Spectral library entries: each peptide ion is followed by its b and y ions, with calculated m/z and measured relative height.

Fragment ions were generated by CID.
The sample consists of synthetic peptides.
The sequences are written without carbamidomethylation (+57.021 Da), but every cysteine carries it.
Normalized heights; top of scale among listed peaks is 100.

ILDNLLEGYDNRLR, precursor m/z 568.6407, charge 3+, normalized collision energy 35
#1 227.175 : 5 [b2]
#2 279.677 : 3 [y4++]
#3 342.202 : 2 [b3]
#4 447.233 : 8 [y7++]
#5 456.245 : 5 [b4]
#6 511.754 : 6 [y8++]
#7 558.347 : 3 [y4]
#8 624.838 : 7 [y10++]
#9 673.374 : 2 [y5]
#10 681.860 : 8 [y11++]
#11 682.413 : 9 [b6]
#12 708.859 : 2 [b12++]
#13 739.373 : 100 [y12++]
#14 765.402 : 1 [b13++]
#15 795.915 : 24 [y13++]

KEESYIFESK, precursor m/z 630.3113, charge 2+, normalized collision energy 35
#1 234.145 : 31 [y2]
#2 258.145 : 4 [b2]
#3 363.187 : 6 [y3]
#4 387.187 : 5 [b3]
#5 474.219 : 3 [b4]
#6 510.256 : 29 [y4]
#7 566.264 : 1 [y9++]
#8 623.340 : 14 [y5]
#9 637.283 : 2 [b5]
#10 750.367 : 20 [b6]
#11 786.403 : 12 [y6]
#12 873.435 : 31 [y7]
#13 897.435 : 13 [b7]
#14 1002.478 : 63 [y8]
#15 1026.478 : 65 [b8]
#16 1113.510 : 19 [b9]
#17 1131.520 : 100 [y9]

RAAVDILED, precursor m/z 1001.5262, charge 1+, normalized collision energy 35
#1 299.183 : 1 [b3]
#2 398.251 : 4 [b4]
#3 513.278 : 100 [b5]
#4 626.362 : 7 [b6]
#5 739.446 : 16 [b7]
#6 868.489 : 99 [b8]